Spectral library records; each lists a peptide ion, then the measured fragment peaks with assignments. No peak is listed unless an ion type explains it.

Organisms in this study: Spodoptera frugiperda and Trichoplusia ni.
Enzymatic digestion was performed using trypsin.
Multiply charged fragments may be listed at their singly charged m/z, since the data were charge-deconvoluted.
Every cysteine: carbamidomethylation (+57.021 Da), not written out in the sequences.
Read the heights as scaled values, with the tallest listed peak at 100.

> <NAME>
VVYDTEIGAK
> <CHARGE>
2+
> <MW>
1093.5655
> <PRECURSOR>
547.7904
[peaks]
129.103 2.3 [y1-H2O]
136.076 8.5 [Y immonium]
147.113 2.1 [y1]
171.149 49.0 [a2]
199.144 17.1 [b2]
218.150 1.1 [y2]
231.098 1.3 [internal-TE]
251.103 1.0 [internal-YD-CO]
275.172 10.7 [y3]
279.098 2.4 [internal-YD]
380.146 1.7 [internal-YDT]
388.256 9.3 [y4]
459.209 1.0 [internal-DTEI]
509.188 4.8 [internal-YDTE]
517.301 2.9 [y5]
618.347 14.6 [y6]
715.367 1.6 [y7-H2O]
733.374 21.3 [y7]
878.425 5.3 [y8-H2O]
896.437 100.0 [y8]
995.505 12.5 [y9]
Confidence: near certain, 99%

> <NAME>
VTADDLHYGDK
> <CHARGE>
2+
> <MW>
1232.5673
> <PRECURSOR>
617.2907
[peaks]
129.102 22.4 [y1-H2O]
147.113 27.7 [y1]
173.129 52.5 [a2]
183.113 45.4 [b2-H2O]
201.123 31.6 [b2]
567.758 43.1 [y10++]
619.285 30.6 [y5]
732.369 40.8 [y6]
847.397 27.7 [y7]
962.433 100.0 [y8]
1134.510 56.8 [y10]
Confidence: near certain, 99%

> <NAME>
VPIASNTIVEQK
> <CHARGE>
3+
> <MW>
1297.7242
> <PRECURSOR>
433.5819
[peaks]
129.103 36.0 [y1-H2O]
130.086 7.0 [y1-NH3]
147.113 12.8 [y1]
169.133 7.1 [a2]
183.149 14.7 [internal-PI-CO]
197.129 10.6 [b2]
201.123 5.5 [internal-VE-CO]
211.145 12.2 [internal-PI]
229.118 7.5 [internal-VE]
240.099 4.5 [internal-EQ-H2O]
257.160 17.6 [y2-H2O]
258.109 5.1 [internal-EQ]
258.144 28.3 [y2-NH3]
275.171 22.5 [y2]
282.182 13.5 [internal-PIA]
310.213 5.1 [b3]
357.176 6.3 [internal-VEQ]
381.251 10.5 [b4]
386.203 29.4 [y3-H2O]
404.213 19.0 [y3]
468.284 5.5 [b5]
483.258 4.3 [internal-PIASN]
503.283 100.0 [y4]
564.316 8.8 [b6-H2O]
582.325 18.2 [b6]
584.307 5.7 [internal-PIASNT]
616.368 14.0 [y5]
655.381 2.5 [a7]
665.365 23.3 [b7-H2O]
683.370 21.2 [b7]
971.522 4.1 [y9-H2O]
972.503 4.2 [y9-NH3]
Confidence: near certain, 98%